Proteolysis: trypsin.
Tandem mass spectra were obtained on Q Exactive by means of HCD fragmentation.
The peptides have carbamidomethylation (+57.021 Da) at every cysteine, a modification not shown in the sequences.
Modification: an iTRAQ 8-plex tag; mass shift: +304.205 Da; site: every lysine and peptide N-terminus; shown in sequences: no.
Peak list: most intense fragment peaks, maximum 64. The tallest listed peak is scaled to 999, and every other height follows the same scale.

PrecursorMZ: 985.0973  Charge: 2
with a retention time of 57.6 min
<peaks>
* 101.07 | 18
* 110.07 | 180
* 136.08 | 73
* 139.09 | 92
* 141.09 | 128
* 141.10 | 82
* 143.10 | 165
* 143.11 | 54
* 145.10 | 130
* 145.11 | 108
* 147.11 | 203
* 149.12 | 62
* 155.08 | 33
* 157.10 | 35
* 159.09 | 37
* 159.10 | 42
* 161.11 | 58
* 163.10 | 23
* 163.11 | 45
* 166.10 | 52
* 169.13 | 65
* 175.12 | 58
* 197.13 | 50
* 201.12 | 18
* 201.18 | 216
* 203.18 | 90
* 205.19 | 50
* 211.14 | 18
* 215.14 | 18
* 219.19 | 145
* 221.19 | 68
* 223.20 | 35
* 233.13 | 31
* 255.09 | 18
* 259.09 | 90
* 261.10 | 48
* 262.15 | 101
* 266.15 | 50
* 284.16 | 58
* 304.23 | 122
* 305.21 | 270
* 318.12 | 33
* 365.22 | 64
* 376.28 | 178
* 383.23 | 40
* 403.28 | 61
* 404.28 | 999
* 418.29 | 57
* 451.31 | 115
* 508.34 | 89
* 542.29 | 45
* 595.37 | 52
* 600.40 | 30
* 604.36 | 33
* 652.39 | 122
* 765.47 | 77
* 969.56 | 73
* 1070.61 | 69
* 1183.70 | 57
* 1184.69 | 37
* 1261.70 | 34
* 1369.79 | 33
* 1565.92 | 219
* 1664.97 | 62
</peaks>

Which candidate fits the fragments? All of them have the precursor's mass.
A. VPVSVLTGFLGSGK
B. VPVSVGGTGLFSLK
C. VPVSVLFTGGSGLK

A, i.e. VPVSVLTGFLGSGK. b and y ions matched in the spectrum: 12 for A, 6 for B and 8 for C.

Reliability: confident
Assignments: y1 at 451.31; y2 at 508.34; y3 at 595.37; y4 at 652.39; y5 at 765.47; y7 at 969.56; y8 at 1070.61; y9 at 1183.70; y11 at 1369.79; y13 at 1565.92; b1 at 404.28; b3 at 600.40; a1 at 376.28; int PVS-H2O at 266.15; int PVS at 284.16; int PVSV at 383.23; intact tag at 305.21